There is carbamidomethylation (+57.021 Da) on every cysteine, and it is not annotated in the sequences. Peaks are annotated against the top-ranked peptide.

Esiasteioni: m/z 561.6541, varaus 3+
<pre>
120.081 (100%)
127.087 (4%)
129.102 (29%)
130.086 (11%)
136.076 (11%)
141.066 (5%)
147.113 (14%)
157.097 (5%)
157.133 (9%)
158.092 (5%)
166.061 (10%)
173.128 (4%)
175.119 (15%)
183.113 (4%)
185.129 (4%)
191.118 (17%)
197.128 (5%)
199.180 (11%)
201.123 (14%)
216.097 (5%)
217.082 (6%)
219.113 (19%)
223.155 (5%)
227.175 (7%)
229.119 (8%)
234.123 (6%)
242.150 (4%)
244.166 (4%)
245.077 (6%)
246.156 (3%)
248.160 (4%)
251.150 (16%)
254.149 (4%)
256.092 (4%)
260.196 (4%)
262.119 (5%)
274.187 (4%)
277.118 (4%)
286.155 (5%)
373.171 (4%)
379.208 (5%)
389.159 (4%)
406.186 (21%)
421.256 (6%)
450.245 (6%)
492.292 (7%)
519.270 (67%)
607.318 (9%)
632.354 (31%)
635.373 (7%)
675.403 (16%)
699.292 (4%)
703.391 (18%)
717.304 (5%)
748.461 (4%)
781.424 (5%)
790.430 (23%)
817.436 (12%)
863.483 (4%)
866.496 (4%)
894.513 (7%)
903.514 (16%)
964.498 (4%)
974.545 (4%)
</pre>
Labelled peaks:
120.081,Imm-F
129.102,y1-H2O
251.150,b2
147.113,y1
130.086,y1-NH3
635.373,y5
450.245,b4
379.208,b3
223.155,a2
260.196,y2
863.483,y7
748.461,y6
Proposed peptides:
- IHQALKEDILDFIK (confidence 99%)
Modified residues: none; Backbone bonds with an ion: 8 of 13; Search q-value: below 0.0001
Probably mixed in: VGTDESQFNAILCAR [z=3] - b2 157.097, y1 175.119, y2 246.156, b4 373.171, y3 406.186, y4 519.270, y5 632.354, y6 703.391, b7 717.304, y7 817.436, y8 964.498

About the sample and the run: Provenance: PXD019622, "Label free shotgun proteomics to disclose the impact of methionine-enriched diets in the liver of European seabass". Sampled organism(s): Dicentrarchus labrax. Conditions of this sample: material: liver; time: 85 days of feeding. Enzymatic digestion was performed using trypsin. Note that the instrument was Q Exactive.